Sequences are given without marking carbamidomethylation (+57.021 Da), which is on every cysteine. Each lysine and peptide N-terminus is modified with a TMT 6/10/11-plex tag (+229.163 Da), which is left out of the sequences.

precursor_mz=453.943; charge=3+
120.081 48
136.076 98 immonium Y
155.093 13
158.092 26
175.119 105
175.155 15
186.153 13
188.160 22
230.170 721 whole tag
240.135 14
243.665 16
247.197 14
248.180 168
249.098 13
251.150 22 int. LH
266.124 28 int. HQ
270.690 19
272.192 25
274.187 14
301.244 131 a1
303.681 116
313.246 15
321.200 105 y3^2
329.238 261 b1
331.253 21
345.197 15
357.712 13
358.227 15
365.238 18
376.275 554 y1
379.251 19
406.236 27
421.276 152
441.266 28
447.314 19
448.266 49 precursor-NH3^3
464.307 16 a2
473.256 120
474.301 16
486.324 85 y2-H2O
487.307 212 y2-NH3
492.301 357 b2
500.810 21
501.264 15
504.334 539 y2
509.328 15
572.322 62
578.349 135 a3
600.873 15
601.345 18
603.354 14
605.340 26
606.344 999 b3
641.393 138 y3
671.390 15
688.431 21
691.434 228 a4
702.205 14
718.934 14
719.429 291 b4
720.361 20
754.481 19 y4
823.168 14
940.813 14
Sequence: VYNLHQK (99%)
Mods: only the fixed ones; Monoisotopic mass: 1358.8076 Da; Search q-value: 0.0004; Species: Homo sapiens; Neutral mass: 1358.807 Da; Order not fixed by the main ion series: none

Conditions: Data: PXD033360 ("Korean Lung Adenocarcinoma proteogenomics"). The analysed material came from Homo sapiens. Proteogenomic study of lung adenocarcinoma in never-smokers lacking EGFR and ALK alterations, integrating genome, transcriptome and TMT-based proteome and phosphoproteome of tumors and adjacent normal tissue. Tumors were classified into proliferation, immune, angiogenesis and metabolism subgroups with distinct outcomes. Each run is one high-pH fraction of a TMT 10-plex set mixing several patients' samples. Conditions of this sample: material: lung tissue; clinical group: never-smoker lung adenocarcinoma without EGFR or ALK alteration; extract: tryptic peptides, high-pH reversed-phase fraction, global proteome; fraction: 18. Proteins were digested with trypsin. Spectra from Q Exactive, fragmentation method HCD.